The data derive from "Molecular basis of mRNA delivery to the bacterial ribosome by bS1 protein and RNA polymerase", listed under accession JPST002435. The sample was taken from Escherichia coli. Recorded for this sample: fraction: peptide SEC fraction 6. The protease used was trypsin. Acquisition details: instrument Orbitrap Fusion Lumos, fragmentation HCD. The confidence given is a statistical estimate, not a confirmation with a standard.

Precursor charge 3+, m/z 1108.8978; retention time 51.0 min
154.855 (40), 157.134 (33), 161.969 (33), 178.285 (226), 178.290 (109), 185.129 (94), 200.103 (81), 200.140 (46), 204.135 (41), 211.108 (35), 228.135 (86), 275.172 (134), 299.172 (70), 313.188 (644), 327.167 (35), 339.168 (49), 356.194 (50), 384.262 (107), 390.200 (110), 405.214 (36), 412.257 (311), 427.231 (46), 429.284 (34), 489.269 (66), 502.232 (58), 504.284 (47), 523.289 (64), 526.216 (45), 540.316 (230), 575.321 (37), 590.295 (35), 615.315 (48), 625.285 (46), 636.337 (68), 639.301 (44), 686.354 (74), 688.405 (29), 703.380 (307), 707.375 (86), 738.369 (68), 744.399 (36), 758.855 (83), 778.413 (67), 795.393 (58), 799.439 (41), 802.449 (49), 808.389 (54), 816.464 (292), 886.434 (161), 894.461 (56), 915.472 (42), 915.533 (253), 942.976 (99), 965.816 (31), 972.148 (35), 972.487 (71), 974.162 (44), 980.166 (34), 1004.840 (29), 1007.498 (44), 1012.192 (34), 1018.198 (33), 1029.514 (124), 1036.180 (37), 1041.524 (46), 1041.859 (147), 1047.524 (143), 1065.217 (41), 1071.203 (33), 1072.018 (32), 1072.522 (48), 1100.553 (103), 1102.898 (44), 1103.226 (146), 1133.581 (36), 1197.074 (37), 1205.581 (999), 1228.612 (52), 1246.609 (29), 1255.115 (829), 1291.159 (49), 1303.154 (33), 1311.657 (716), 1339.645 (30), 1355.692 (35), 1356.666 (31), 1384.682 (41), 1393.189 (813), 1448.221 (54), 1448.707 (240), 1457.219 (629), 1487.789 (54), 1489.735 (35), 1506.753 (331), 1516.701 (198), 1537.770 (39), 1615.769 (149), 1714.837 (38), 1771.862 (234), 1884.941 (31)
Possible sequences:
1. IAQVQYLVD(-18.01)GLEEIGVVC(+57.02)QQAGGHAAFVDAGK (prob. 0.80)
2. IAQVQYLVDGLE(-18.01)EIGVVC(+57.02)QQAGGHAAFVDAGK (prob. 0.05)
3. another sequence or form (prob. 0.15)
The fragments leave the site open.
From protein: Tryptophanase (tnaA, Q8XB34)
Location: 335-366
Precursor neutral mass: 3323.672 Da
Peak identities for the leading candidate: 157.134 a(2); 185.129 b(2); 200.103 int(AQ); 200.140 int(QV-CO); 204.135 y(2); 228.135 int(QV); 275.172 y(3); 299.172 int(AQV); 313.188 b(3); 356.194 int(QVQ); 384.262 a(4); 390.200 y(4); 405.214 int(QYL); 412.257 b(4); 427.231 int(AQVQ); 489.269 y(5); 504.284 int(VQYL); 523.289 b(5)-NH3; 540.316 b(5); 636.337 y(6); 686.354 b(6)-NH3; 703.380 b(6); 707.375 y(7); 758.855 y(15)++; 778.413 y(8); 799.439 b(7)-NH3; 808.389 y(16)++; 816.464 b(7); 886.434 y(18)++; 915.472 y(9); 915.533 b(8); 942.976 y(19)++; 972.487 y(10); 1004.840 y(29)+++; 1007.498 y(20)++; 1029.514 y(11); 1047.524 y(30)+++; 1071.203 y(31)+++; 1072.018 y(21)++; 1072.522 y(21)++ isotope; 1100.553 y(12); 1102.898 prec-H2O+++; 1103.226 prec-NH3+++; 1197.074 y(24)-NH3++; 1205.581 y(24)++; 1228.612 y(13); 1246.609 y(25)-NH3++; 1255.115 y(25)++; 1303.154 y(26)-NH3++; 1311.657 y(26)++; 1339.645 y(14)-NH3; 1356.666 y(14); 1384.682 y(27)-NH3++; 1393.189 y(27)++; 1448.221 y(28)-H2O++; 1448.707 y(28)-NH3++; 1457.219 y(28)++; 1506.753 y(29)++; 1516.701 y(15); 1615.769 y(16); 1714.837 y(17); 1771.862 y(18); 1884.941 y(19)